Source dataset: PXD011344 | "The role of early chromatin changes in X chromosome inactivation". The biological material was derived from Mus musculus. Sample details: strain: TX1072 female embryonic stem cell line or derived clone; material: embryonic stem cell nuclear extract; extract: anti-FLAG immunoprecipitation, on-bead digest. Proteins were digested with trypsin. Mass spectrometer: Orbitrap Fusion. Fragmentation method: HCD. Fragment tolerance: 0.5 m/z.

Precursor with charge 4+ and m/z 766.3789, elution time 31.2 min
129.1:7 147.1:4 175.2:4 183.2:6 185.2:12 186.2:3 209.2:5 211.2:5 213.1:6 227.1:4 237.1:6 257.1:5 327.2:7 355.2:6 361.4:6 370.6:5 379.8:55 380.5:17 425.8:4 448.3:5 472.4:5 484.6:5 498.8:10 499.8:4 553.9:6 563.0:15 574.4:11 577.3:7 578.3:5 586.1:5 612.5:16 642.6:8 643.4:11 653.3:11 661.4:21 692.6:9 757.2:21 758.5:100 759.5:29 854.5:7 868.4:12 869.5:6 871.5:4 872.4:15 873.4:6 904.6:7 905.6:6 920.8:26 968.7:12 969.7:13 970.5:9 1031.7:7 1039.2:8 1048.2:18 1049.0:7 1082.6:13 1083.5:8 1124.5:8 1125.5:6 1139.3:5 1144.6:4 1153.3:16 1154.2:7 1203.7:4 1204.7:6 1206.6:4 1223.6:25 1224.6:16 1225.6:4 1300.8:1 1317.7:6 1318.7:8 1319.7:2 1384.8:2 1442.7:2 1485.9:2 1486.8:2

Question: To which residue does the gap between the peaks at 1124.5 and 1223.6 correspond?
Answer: The two peaks differ by 99.1; this matches valine (V), residue mass 99.1.

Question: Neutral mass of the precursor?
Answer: That works out to 3061.486 Da: (m/z − 1.00728) × 4.

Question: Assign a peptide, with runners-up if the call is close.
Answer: HVSSNQSQQQVPEKPETSCPLPSGSLAAR - 0.99

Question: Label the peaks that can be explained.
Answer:
mz,ion
175.2,y1
209.2,a2
237.1,b2
327.2,b6++
379.8,y8++
498.8,b9++
563.0,b10++
574.4,y6
612.5,b11++
643.4,y7-H2O
653.3,b6
661.4,y7
758.5,y8
759.5,y8 isotope
868.4,b8
869.5,b8 isotope
871.5,y9
872.4,y17++ or b25-H2O+++
920.8,y18++
968.7,y10
1039.2,b19-H2O++
1048.2,b19++
1124.5,b10
1125.5,b10 isotope
1153.3,b21++ or y22-H2O++
1206.6,b11-NH3
1223.6,b11
1224.6,b11 isotope
1485.9,y15
1486.8,y15 isotope

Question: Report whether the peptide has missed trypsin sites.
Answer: No missed sites.

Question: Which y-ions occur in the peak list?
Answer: y1, y6, y7, y8, y9, y10, y15 and y18.

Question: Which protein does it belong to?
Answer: Junctional cadherin 5-associated protein (Jcad, Q5DTX6), residues 368 to 396.